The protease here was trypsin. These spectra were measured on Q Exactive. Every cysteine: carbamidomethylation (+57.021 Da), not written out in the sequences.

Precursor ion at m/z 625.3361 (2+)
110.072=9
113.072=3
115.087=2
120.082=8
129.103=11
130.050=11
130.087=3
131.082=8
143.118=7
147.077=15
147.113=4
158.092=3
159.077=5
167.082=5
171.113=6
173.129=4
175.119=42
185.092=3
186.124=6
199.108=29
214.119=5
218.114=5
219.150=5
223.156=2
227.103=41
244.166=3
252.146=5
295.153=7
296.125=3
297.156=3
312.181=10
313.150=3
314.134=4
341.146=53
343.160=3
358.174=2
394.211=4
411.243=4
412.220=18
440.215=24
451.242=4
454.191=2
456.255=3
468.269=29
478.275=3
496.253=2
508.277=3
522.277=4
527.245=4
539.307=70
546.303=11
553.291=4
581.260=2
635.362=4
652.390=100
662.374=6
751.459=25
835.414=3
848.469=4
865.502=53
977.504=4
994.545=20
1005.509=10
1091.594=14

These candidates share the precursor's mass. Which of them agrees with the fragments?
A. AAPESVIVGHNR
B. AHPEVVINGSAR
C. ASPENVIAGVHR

The answer is C. The matched b and y ions number 1 for A, 1 for B and 12 for C.

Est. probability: 99%
Peak assignments:
* 652.39 = y(6)
* 539.31 = y(5)
* 341.15 = internal-PEN
* 865.50 = y(8)
* 175.12 = y(1)
* 227.10 = internal-PE
* 468.27 = y(4)
* 199.11 = internal-PE-CO
* 751.46 = y(7)
* 440.22 = internal-PENV
* 994.55 = y(9)
* 1091.59 = y(10)
* 546.30 = y(10)²⁺
* 312.18 = y(2)
* 110.07 = imm(H)
* 131.08 = a(2)
* 295.15 = y(2)-NH3
* 186.12 = internal-NV-CO
* 214.12 = internal-NV
* 167.08 = internal-SP-H2O
* 159.08 = b(2)
* 411.24 = y(3)
* 522.28 = y(5)-NH3
* 635.36 = y(6)-NH3
* 848.47 = y(8)-NH3
* 451.24 = y(4)-NH3
* 314.13 = internal-SPE
* 343.16 = internal-ENV
* 185.09 = internal-SP
* 158.09 = y(1)-NH3
* 296.13 = internal-SPE-H2O
* 581.26 = b(6)-NH3